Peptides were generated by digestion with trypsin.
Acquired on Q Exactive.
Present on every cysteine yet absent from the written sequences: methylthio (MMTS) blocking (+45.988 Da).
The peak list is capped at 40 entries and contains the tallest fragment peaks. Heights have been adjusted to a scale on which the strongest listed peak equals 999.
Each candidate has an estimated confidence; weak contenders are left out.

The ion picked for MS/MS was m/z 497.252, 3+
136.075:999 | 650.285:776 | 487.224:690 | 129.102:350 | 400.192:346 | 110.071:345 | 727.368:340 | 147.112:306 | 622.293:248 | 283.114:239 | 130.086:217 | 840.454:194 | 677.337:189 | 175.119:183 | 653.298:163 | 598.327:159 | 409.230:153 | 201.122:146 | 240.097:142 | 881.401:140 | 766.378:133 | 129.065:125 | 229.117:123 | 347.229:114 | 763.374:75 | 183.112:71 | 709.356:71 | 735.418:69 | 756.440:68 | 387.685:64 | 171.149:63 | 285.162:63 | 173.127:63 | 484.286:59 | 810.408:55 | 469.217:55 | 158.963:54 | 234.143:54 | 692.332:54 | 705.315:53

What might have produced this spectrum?
RAGDSYIENHSLK
Assignment confidence: 99%

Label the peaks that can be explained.
110.071: imm(H)
129.065: internal AG
129.102: y1-H2O
130.086: y1-NH3
136.075: imm(Y)
147.112: y1
173.127: internal SL-CO
183.112: internal SL-H2O
201.122: internal SL
285.162: b3
347.229: y3
400.192: b4
469.217: b5-H2O
484.286: y4
487.224: b5
598.327: y5
622.293: a6
650.285: b6
709.356: y6-H2O
727.368: y6
763.374: b7
840.454: y7

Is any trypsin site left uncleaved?
The missed-cleavage count is 1, with no cut after R1.